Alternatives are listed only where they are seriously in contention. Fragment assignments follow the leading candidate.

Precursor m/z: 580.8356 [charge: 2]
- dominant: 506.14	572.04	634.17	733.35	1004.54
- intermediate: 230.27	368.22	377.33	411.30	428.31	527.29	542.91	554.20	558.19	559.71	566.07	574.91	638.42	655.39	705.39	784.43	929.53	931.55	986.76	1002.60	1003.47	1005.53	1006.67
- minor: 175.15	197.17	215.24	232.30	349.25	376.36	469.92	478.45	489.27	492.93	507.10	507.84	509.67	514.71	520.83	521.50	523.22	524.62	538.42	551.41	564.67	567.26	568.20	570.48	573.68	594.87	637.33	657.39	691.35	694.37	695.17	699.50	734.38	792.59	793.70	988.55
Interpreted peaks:
175.15	y1
232.30	y2
349.25	a1
377.33	b1
411.30	y4-NH3
428.31	y4
506.14	b2
507.10	b2 13C
527.29	y5
572.04	prec-H2O++
634.17	b3
637.33	y6-H2O
638.42	y6-NH3
655.39	y6
705.39	a4
733.35	b4
734.38	b4 13C
784.43	y7
929.53	b6
986.76	b7
Call: [TMT6plex]-FEQVPVGR, firm
Modified residues: a TMT 6/10/11-plex tag on the N-terminus; Chemical formula: C50[13C]4H86N13[15N]O14; Monoisotopic mass: 1159.6552 Da; Precursor mass error: +1.2 ppm; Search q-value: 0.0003; Protein match: Ribokinase (PAPYR_3661, A0ABQ8URC1); Position in protein: 238-245; Species: Paratrimastix pyriformis; Precursor neutral mass: 1159.657 Da; Order not fixed by the main ion series: P5-V6

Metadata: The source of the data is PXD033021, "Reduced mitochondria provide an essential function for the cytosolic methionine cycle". The sample was prepared from Paratrimastix pyriformis. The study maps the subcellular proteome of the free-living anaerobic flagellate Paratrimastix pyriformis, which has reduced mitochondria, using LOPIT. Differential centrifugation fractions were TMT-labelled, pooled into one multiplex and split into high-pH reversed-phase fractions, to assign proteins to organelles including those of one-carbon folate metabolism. Sample conditions: material: cells; tmt channels: differential centrifugation subcellular fractions (LOPIT). Peptides were produced with trypsin as the protease. Instrument: Orbitrap Fusion, CID. Fragments were measured at unit resolution, so match them within 0.5 m/z.